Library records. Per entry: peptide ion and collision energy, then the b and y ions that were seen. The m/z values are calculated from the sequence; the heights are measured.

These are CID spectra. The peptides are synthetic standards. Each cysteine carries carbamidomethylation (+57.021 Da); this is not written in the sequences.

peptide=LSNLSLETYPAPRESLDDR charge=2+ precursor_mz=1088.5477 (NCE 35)
* 315.166 -> 0.005 [b3]
* 405.173 -> 0.009 [y3]
* 428.250 -> 0.009 [b4]
* 515.282 -> 0.009 [b5]
* 518.257 -> 0.011 [y4]
* 578.291 -> 0.024 [y10 2+]
* 605.289 -> 0.080 [y5]
* 628.366 -> 0.004 [b6]
* 659.823 -> 0.029 [y11 2+]
* 710.347 -> 0.169 [y12 2+]
* 734.332 -> 0.051 [y6]
* 757.409 -> 0.010 [b7]
* 774.868 -> 0.011 [y13 2+]
* 786.407 -> 0.001 [b14 2+]
* 831.410 -> 0.045 [y14 2+]
* 858.457 -> 0.016 [b8]
* 874.926 -> 0.034 [y15 2+]
* 886.465 -> 0.007 [b16 2+]
* 890.433 -> 0.010 [y7]
* 931.468 -> 0.041 [y16 2+]
* 987.485 -> 0.037 [y8]
* 988.490 -> 0.064 [y17 2+]
* 1001.492 -> 0.004 [b18 2+]
* 1021.520 -> 0.022 [b9]
* 1032.006 -> 0.027 [y18 2+]
* 1058.522 -> 0.112 [y9]
* 1118.573 -> 0.006 [b10]
* 1155.575 -> 0.047 [y10]
* 1286.663 -> 0.002 [b12]
* 1318.639 -> 0.026 [y11]
* 1419.686 -> 0.035 [y12]
* 1442.764 -> 0.037 [b13]
* 1548.729 -> 0.002 [y13]
* 1571.806 -> 0.152 [b14]
* 1658.838 -> 0.013 [b15]
* 1661.813 -> 0.003 [y14]
* 1748.845 -> 0.002 [y15]
* 1771.922 -> 0.027 [b16]
* 1886.949 -> 1.000 [b17]

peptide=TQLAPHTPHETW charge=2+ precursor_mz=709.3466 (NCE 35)
* 205.097 -> 0.018 [y1]
* 230.114 -> 0.228 [b2]
* 306.145 -> 0.103 [y2]
* 324.677 -> 0.006 [b6 2+]
* 343.198 -> 0.288 [b3]
* 375.201 -> 0.002 [b7 2+]
* 414.235 -> 0.221 [b4]
* 423.727 -> 0.003 [b8 2+]
* 435.187 -> 0.019 [y3]
* 454.206 -> 0.015 [y7 2+]
* 492.257 -> 0.042 [b9 2+]
* 502.733 -> 0.081 [y8 2+]
* 511.287 -> 0.012 [b5]
* 538.251 -> 0.028 [y9 2+]
* 556.778 -> 0.237 [b10 2+]
* 572.246 -> 0.082 [y4]
* 594.793 -> 0.190 [y10 2+]
* 607.302 -> 0.758 [b11 2+]
* 648.346 -> 0.124 [b6]
* 658.823 -> 0.033 [y11 2+]
* 669.299 -> 0.289 [y5]
* 749.394 -> 0.192 [b7]
* 770.347 -> 0.129 [y6]
* 846.447 -> 0.018 [b8]
* 907.406 -> 0.075 [y7]
* 983.506 -> 0.136 [b9]
* 1004.458 -> 1.000 [y8]
* 1075.496 -> 0.291 [y9]
* 1112.548 -> 0.198 [b10]
* 1188.580 -> 0.252 [y10]
* 1213.596 -> 0.015 [b11]
* 1316.638 -> 0.001 [y11]

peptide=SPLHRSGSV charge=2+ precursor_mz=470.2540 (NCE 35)
* 185.092 -> 0.103 [b2]
* 205.118 -> 0.037 [y2]
* 218.121 -> 0.001 [b4 2+]
* 253.140 -> 0.004 [y5 2+]
* 262.140 -> 0.014 [y3]
* 296.172 -> 0.025 [b5 2+]
* 298.176 -> 0.116 [b3]
* 321.670 -> 0.280 [y6 2+]
* 339.688 -> 0.025 [b6 2+]
* 368.198 -> 0.098 [b7 2+]
* 378.212 -> 0.664 [y7 2+]
* 411.714 -> 0.733 [b8 2+]
* 426.738 -> 0.552 [y8 2+]
* 435.235 -> 0.124 [b4]
* 505.273 -> 0.421 [y5]
* 591.336 -> 0.135 [b5]
* 642.332 -> 1.000 [y6]
* 678.368 -> 0.026 [b6]
* 735.390 -> 0.029 [b7]
* 755.416 -> 0.309 [y7]
* 822.422 -> 0.026 [b8]
* 852.469 -> 0.008 [y8]

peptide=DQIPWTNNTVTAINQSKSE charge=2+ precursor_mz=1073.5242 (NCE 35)
* 357.177 -> 0.007 [b3]
* 363.187 -> 0.006 [y3]
* 450.219 -> 0.019 [y4]
* 454.230 -> 0.002 [b4]
* 489.249 -> 0.001 [y9 2+]
* 578.278 -> 0.010 [y5]
* 640.309 -> 0.009 [b5]
* 646.328 -> 0.001 [y12 2+]
* 692.321 -> 0.140 [y6]
* 703.350 -> 0.001 [y13 2+]
* 741.357 -> 0.010 [b6]
* 753.873 -> 0.003 [y14 2+]
* 805.405 -> 0.045 [y7]
* 846.913 -> 0.003 [y15 2+]
* 855.400 -> 0.008 [b7]
* 876.442 -> 0.053 [y8]
* 895.439 -> 1.000 [y16 2+]
* 951.981 -> 0.139 [y17 2+]
* 956.482 -> 0.003 [b17 2+]
* 969.442 -> 0.014 [b8]
* 977.490 -> 0.154 [y9]
* 999.998 -> 0.035 [b18 2+]
* 1016.011 -> 0.031 [y18 2+]
* 1076.558 -> 0.003 [y10]
* 1169.559 -> 0.047 [b10]
* 1177.606 -> 0.020 [y11]
* 1270.606 -> 0.017 [b11]
* 1291.649 -> 0.020 [y12]
* 1341.643 -> 0.025 [b12]
* 1405.692 -> 0.036 [y13]
* 1454.727 -> 0.096 [b13]
* 1506.740 -> 0.045 [y14]
* 1568.770 -> 0.010 [b14]
* 1692.819 -> 0.006 [y15]
* 1696.829 -> 0.017 [b15]
* 1783.861 -> 0.008 [b16]
* 1789.871 -> 0.085 [y16]
* 1902.956 -> 0.003 [y17]

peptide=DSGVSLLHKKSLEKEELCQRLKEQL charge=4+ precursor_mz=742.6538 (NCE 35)
* 259.153 -> 0.004 [y4 2+]
* 260.088 -> 0.028 [b3]
* 260.160 -> 0.028 [y2]
* 262.833 -> 0.008 [y6 3+]
* 305.519 -> 0.003 [y7 3+]
* 313.175 -> 0.018 [b9 3+]
* 355.873 -> 0.009 [b10 3+]
* 358.862 -> 0.019 [y8 3+]
* 359.156 -> 0.019 [b4]
* 384.884 -> 0.007 [b11 3+]
* 389.203 -> 0.019 [y3]
* 396.557 -> 0.011 [y9 3+]
* 405.211 -> 0.001 [b8 2+]
* 422.579 -> 0.006 [b12 3+]
* 446.188 -> 0.008 [b5]
* 457.775 -> 0.014 [y7 2+]
* 465.593 -> 0.019 [b13 3+]
* 469.259 -> 0.002 [b9 2+]
* 482.585 -> 0.010 [y11 3+]
* 508.291 -> 0.013 [b14 3+]
* 517.298 -> 0.016 [y4]
* 525.284 -> 0.022 [y12 3+]
* 533.306 -> 0.066 [b10 2+]
* 551.305 -> 0.010 [b15 3+]
* 559.272 -> 0.029 [b6]
* 568.298 -> 0.010 [y13 3+]
* 576.822 -> 0.021 [b11 2+]
* 594.320 -> 0.063 [b16 3+]
* 594.332 -> 0.063 [y9 2+]
* 630.382 -> 0.079 [y5]
* 632.014 -> 0.026 [b17 3+]
* 633.364 -> 0.030 [b12 2+]
* 658.853 -> 0.051 [y10 2+]
* 672.356 -> 0.050 [b7]
* 677.702 -> 0.188 [y16 3+]
* 685.358 -> 0.073 [b18 3+]
* 697.886 -> 0.045 [b13 2+]
* 720.400 -> 0.055 [y17 3+]
* 723.375 -> 0.125 [y11 2+]
* 728.044 -> 0.027 [b19 3+]
* 761.933 -> 0.031 [b14 2+]
* 766.086 -> 0.150 [y18 3+]
* 786.483 -> 0.015 [y6]
* 787.422 -> 0.089 [y12 2+]
* 809.415 -> 0.021 [b8]
* 817.772 -> 0.032 [b21 3+]
* 841.476 -> 0.055 [y20 3+]
* 851.943 -> 0.034 [y13 2+]
* 860.471 -> 0.062 [b22 3+]
* 870.486 -> 1.000 [y21 3+]
* 890.976 -> 0.055 [b16 2+]
* 903.485 -> 0.140 [b23 3+]
* 903.509 -> 0.140 [y22 3+]
* 908.485 -> 0.044 [y14 2+]
* 914.542 -> 0.022 [y7]
* 922.516 -> 0.318 [y23 3+]
* 937.510 -> 0.019 [b9]
* 947.518 -> 0.010 [b17 2+]
* 952.001 -> 0.167 [y15 2+]
* 1016.049 -> 0.031 [y16 2+]
* 1027.533 -> 0.002 [b18 2+]
* 1065.605 -> 0.016 [b10]
* 1074.572 -> 0.019 [y8]
* 1080.096 -> 0.040 [y17 2+]
* 1091.562 -> 0.002 [b19 2+]
* 1148.626 -> 0.013 [y18 2+]
* 1152.637 -> 0.003 [b11]
* 1169.613 -> 0.007 [b20 2+]
* 1187.656 -> 0.008 [y9]
* 1265.721 -> 0.005 [b12]
* 1305.226 -> 0.001 [y21 2+]
* 1316.699 -> 0.003 [y10]
* 1394.764 -> 0.002 [b13]
* 1522.859 -> 0.001 [b14]
* 1573.837 -> 0.001 [y12]

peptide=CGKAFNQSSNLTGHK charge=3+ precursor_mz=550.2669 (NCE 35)
* 171.100 -> 0.008 [y3 2+]
* 209.099 -> 0.009 [b4 2+]
* 218.059 -> 0.043 [b2]
* 278.166 -> 0.034 [y5 2+]
* 284.172 -> 0.046 [y2]
* 335.188 -> 0.077 [y6 2+]
* 339.655 -> 0.141 [b6 2+]
* 341.193 -> 0.151 [y3]
* 346.154 -> 0.069 [b3]
* 378.704 -> 0.214 [y7 2+]
* 403.684 -> 0.267 [b7 2+]
* 417.191 -> 0.105 [b4]
* 422.220 -> 0.233 [y8 2+]
* 442.241 -> 0.487 [y4]
* 447.200 -> 0.270 [b8 2+]
* 486.249 -> 0.161 [y9 2+]
* 490.716 -> 0.075 [b9 2+]
* 543.270 -> 0.042 [y10 2+]
* 547.738 -> 0.005 [b10 2+]
* 555.325 -> 0.119 [y5]
* 564.260 -> 0.187 [b5]
* 604.280 -> 0.241 [b11 2+]
* 616.805 -> 0.139 [y11 2+]
* 652.323 -> 0.329 [y12 2+]
* 654.804 -> 0.051 [b12 2+]
* 669.368 -> 0.542 [y6]
* 678.303 -> 0.229 [b6]
* 683.314 -> 0.030 [b13 2+]
* 716.371 -> 0.181 [y13 2+]
* 744.881 -> 0.104 [y14 2+]
* 751.844 -> 0.417 [b14 2+]
* 756.400 -> 1.000 [y7]
* 806.361 -> 0.144 [b7]
* 843.432 -> 0.739 [y8]
* 893.393 -> 0.075 [b8]
* 971.490 -> 0.047 [y9]
* 980.425 -> 0.019 [b9]
* 1085.533 -> 0.006 [y10]
* 1094.468 -> 0.015 [b10]
* 1207.552 -> 0.001 [b11]
* 1308.600 -> 0.002 [b12]
* 1365.622 -> 0.004 [b13]